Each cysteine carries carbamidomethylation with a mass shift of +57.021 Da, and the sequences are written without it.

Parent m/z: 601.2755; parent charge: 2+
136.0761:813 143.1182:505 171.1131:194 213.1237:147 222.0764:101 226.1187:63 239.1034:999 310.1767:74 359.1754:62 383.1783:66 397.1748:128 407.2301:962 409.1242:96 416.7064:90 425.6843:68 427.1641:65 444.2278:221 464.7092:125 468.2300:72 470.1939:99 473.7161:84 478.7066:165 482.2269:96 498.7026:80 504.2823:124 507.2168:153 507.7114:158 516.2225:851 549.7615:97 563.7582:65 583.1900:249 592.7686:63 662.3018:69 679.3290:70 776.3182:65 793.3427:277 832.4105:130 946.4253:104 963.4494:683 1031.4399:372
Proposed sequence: GLPQHQNGMYG, probability 99%
Modified residues: none
Monoisotopic mass: 1200.5346 Da
Cleavages seen: 5 of 10
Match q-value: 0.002
Source protein: N-sulphoglucosamine sulphohydrolase (SGSH, P51688)
Protein positions: 80-90
Observed mass: 1200.536 Da
Fragment ions: Y immonium 136.0761 | a2 143.1182 | b2 171.1131 | int PQ 226.1187 | y2 239.1034 | b8 2+ 416.7064 | y4 427.1641 | b9-NH3 2+ 473.7161 | b9 2+ 482.2269 | y9-NH3 2+ 507.7114 | y9 2+ 516.2225 | b10 2+ 563.7582 | precursor-NH3 2+ 592.7686 | int PQHQNG 662.3018 | b8 832.4105 | b9-NH3 946.4253 | b9 963.4494 | y9 1031.4399

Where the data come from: Source organism: Homo sapiens. Conditions of this sample: strain: A375; material: melanoma cells; extract: MHC class I immunopeptides (mild acid elution); method: Orbitrap Astral, data dependent acquisition. No enzymatic digestion preceded the measurement of these peptides. Fragmentation mode: HCD.